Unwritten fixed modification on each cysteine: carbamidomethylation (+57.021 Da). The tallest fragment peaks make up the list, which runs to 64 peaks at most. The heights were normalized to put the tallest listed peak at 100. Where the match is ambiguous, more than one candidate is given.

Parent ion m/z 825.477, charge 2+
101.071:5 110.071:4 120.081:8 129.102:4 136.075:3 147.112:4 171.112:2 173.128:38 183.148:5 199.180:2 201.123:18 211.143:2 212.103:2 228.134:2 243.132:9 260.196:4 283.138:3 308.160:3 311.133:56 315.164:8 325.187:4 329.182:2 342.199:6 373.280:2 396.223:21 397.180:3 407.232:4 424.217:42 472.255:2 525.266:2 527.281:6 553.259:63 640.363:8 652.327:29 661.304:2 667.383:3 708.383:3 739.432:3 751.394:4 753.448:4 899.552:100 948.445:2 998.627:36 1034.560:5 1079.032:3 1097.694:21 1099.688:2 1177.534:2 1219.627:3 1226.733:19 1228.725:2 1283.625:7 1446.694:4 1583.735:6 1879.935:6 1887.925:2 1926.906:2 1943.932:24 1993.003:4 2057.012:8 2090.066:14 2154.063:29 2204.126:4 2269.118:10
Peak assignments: 147.112 [y1 +K], 260.196 [y2 +I], 373.280 [y3 +I], 899.552 [y9], 998.627 [y10 +V], 1097.694 [y11 +V], 1226.733 [y12 +E], 311.133 [b3 +[Gln->pyro-Glu]-QAQ], 424.217 [b4 +I], 553.259 [b5 +E], 652.327 [b6 +V], 751.394 [b7 +V], 129.102 [y1-H2O], 283.138 [a3], 396.223 [a4], 525.266 [a5], 243.132 [internal IE], 342.199 [internal IEV], 527.281 [internal PSASAL], 101.071 [Imm-Q]
Candidate sequences:
* [Gln->pyro-Glu]-QAQIEVVPSASALIIK | firm, 99%
Backbone bonds with an ion: 8 of 15
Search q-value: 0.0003
Order not shown by the fragments: Q1-Q3, P8-L13

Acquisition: Species in the dataset: Homo sapiens and Mus musculus. Conditions of this sample: method: HCD, Orbitrap MS/MS peak list (MaxQuant). The digesting enzyme was trypsin. Charge deconvolution was applied to those fragments whose charge was readable.